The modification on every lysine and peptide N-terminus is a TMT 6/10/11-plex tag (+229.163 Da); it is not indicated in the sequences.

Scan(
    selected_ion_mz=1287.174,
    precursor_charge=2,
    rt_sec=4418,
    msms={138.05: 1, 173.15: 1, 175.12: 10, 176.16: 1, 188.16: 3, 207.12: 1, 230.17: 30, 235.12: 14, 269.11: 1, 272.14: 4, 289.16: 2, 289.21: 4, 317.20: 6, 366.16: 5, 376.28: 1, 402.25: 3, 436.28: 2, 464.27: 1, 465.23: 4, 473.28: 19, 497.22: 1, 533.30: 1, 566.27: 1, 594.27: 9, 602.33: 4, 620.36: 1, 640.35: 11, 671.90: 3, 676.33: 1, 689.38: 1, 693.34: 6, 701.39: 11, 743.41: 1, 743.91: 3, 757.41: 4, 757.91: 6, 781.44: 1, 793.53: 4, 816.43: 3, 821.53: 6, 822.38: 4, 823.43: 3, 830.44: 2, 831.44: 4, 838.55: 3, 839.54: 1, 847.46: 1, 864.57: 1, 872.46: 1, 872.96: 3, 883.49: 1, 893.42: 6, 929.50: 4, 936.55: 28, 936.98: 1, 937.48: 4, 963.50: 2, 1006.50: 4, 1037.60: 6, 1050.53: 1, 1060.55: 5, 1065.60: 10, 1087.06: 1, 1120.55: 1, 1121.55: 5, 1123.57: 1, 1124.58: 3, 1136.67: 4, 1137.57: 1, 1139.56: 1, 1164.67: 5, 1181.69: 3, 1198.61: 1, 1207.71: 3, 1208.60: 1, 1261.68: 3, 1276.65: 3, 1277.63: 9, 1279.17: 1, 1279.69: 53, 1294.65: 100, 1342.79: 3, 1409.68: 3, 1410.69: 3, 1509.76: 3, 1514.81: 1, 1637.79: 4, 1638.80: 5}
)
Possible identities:
  SFKDEVDPHMVEVEALNR, probability 99%
Formula: C107[13C]8H183N27[15N]2O35S; Intensity explained: 80%; Bond coverage: 16 of 17; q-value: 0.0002; Protein: Short stop, isoform H (shot, A1Z9J3); Species: Drosophila melanogaster; Precursor neutral mass: 2572.333 Da; Order not fixed by the main ion series: P8-H9
Fragment annotation:
  175.12 y1
  207.12 int. PH-CO
  230.17 tag ion
  235.12 int. PH
  269.11 int. HM
  272.14 y2-NH3
  289.16 y2
  289.21 a1
  317.20 b1
  366.16 int. PHM
  402.25 y3
  436.28 a2
  464.27 b2
  465.23 int. PHMV
  473.28 y4
  497.22 int. HMVE
  594.27 int. PHMVE
  602.33 y5
  620.36 int. FKD
  693.34 int. PHMVEV
  701.39 y6
  757.41 b9++
  757.91 b9++ isotope
  793.53 a3
  821.53 b3
  830.44 y7
  872.46 b11++
  929.50 y8
  936.55 b4
  936.98 b12++
  1037.60 a5
  1060.55 y9
  1065.60 b5
  1136.67 a6
  1164.67 b6
  1261.68 b7-H2O
  1276.65 y11-H2O
  1277.63 y11-NH3
  1279.69 b7
  1294.65 y11
  1409.68 y12
  1410.69 y12 isotope
  1637.79 y14
  1638.80 y14 isotope

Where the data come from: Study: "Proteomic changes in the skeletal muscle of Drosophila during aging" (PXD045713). This one is from Drosophila melanogaster. The digest was prepared with trypsin. The fragmentation method was HCD, and the measurements were made on Orbitrap Fusion.